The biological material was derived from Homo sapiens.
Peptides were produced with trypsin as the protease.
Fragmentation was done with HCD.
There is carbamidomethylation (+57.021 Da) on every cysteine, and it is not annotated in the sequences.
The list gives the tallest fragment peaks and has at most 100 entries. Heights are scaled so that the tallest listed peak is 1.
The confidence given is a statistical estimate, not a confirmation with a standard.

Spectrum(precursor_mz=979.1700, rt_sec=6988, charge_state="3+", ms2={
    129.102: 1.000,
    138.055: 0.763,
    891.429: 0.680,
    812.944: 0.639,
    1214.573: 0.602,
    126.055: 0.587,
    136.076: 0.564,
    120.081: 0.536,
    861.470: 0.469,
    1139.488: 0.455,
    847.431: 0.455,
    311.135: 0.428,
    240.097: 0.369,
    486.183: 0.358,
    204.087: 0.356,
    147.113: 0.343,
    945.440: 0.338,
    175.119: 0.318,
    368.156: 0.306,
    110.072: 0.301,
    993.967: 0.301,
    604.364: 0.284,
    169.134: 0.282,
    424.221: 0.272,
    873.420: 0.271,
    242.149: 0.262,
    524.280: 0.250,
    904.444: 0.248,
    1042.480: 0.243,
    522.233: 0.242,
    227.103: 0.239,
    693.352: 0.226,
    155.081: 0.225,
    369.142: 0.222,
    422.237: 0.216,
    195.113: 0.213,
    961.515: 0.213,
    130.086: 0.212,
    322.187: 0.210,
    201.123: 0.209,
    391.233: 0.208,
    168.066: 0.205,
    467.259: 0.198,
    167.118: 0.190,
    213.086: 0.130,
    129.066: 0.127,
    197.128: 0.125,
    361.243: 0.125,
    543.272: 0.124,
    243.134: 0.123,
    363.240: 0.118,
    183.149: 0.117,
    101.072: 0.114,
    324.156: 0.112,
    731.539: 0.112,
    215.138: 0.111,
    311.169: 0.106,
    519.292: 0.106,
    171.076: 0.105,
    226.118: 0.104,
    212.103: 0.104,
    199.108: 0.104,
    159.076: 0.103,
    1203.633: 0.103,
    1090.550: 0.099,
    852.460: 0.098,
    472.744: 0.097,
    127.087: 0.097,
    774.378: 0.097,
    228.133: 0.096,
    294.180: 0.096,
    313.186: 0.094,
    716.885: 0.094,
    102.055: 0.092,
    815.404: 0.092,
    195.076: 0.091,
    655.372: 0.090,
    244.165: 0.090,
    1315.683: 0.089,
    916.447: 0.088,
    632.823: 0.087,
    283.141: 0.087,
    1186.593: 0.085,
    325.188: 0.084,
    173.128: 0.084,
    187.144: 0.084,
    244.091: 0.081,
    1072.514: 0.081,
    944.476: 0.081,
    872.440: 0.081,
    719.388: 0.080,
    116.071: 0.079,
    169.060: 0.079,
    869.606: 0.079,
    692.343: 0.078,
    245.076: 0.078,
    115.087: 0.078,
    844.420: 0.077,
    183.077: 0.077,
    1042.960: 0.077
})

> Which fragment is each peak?
147.113 is y_1 +K, 361.243 is y_3 +TL, 604.364 is y_5 +KD, 719.388 is y_6 +D, 961.515 is y_8 +LE, 1090.550 is y_9 +E, 1203.633 is y_10 +L, 812.944 is y_14++, 861.470 is y_15++ +P, 240.097 is b_2 +(-17.03)-QQ, 311.135 is b_3 +A, 368.156 is b_4 +G, 522.233 is b_6 +PG, 891.429 is b_10, 543.272 is b_12++ +PP, 1214.573 is b_13 +E, 129.102 is y_1-H2O, 130.086 is y_1-NH3, 944.476 is y_8-NH3, 472.744 is y_8-NH3++, 852.460 is y_15-H2O++, 873.420 is b_10-H2O, 212.103 is a_2, 283.141 is a_3, 226.118 is int AGP, 294.180 is int PPV, 313.186 is int PSK, 324.156 is int PPE, 325.188 is int PVQ, 391.233 is int PPPV, 422.237 is int PPVQ, 467.259 is int PGPSK, 519.292 is int PPPVQ, 524.280 is int PGPSKG, 101.072 is imm Q, 102.055 is imm E

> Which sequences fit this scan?
(-17.03)-QQAGPGPSKGPPEPPPVQLELEDKDTLK (0.99)

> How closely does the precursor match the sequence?
m/z calculated: 979.1731. Resulting error: -3.2 ppm.